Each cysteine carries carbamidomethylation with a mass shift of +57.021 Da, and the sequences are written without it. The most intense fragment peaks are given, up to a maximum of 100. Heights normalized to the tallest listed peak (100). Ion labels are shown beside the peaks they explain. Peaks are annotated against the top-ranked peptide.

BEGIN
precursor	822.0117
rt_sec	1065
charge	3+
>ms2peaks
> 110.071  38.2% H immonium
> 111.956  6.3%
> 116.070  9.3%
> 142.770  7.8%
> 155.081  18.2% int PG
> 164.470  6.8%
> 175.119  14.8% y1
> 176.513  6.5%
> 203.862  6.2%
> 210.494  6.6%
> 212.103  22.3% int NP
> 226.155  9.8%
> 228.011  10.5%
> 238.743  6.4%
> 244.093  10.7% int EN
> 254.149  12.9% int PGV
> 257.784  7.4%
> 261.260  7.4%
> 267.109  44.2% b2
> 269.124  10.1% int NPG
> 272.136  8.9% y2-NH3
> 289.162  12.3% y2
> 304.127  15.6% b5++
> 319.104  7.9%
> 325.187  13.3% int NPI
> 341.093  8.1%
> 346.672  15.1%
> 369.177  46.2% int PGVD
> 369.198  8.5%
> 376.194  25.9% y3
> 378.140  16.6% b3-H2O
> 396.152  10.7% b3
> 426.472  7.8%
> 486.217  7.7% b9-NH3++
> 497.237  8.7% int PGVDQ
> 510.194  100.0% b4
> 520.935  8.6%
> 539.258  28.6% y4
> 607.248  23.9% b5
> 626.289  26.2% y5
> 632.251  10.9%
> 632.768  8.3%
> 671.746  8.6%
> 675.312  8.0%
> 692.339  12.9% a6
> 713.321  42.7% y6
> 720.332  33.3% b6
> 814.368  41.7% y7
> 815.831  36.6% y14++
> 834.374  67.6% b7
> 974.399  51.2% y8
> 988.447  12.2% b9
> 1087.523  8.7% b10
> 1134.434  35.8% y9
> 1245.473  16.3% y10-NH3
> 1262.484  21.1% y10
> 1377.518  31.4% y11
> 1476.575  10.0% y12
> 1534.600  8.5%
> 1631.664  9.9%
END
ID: HEENPINPGVDQCCTSSYSNR (99%)
Elemental formula: C98H150N32O39S2
Calculated monoisotopic mass: 2463.0179 Da
Precursor mass error: -1.9 ppm
Cleavages seen: 18 of 20
Observed mass: 2463.013 Da
Residues whose order the peaks leave open: H1-E2, P8-G9

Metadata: The peptides result from digestion with trypsin. The instrument used was Q Exactive.